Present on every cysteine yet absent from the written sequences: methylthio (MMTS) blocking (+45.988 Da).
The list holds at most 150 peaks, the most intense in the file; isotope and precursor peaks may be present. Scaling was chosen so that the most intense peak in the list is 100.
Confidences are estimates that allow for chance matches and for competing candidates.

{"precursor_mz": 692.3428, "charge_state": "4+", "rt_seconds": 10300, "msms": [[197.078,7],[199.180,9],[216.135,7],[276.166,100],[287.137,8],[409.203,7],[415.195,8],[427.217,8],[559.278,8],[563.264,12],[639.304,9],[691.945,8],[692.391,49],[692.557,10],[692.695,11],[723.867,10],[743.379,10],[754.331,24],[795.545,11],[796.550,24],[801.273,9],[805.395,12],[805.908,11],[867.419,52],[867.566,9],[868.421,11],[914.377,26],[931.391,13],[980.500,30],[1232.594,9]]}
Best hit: QDEDSKDLIIYTIDHLIDTFDTR - 90%
PTMs: none
Calculated mass: 2765.3396 Da
Mass error: +0.9 ppm
Share of listed intensity explained: 62%
Cleavages seen: 10 of 22
Protein: AP-1 complex subunit gamma-1 (APL4, Q12028)
Precursor neutral mass: 2765.342 Da
Order not fixed by the main ion series: Q1-L8, T12-I13, T19-D21, T22-R23
Annotated peaks:
- internal-SK, 216.14
- y2, 276.17
- y9^2, 559.28
- y5, 639.30
- y12^2, 723.87
- y6, 754.33
- b7-NH3, 801.27
- y13^2, 805.40
- y7, 867.42
- y7 13C, 868.42
- b8-NH3, 914.38
- b8, 931.39
- y8, 980.50
- y10, 1232.59

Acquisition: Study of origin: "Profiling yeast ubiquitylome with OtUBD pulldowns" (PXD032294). Sampled organism(s): Saccharomyces cerevisiae. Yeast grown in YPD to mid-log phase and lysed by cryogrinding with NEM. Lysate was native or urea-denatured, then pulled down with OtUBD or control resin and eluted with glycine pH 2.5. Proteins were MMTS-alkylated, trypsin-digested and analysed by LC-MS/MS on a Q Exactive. The proteins had been digested by trypsin. Instrument: Q Exactive.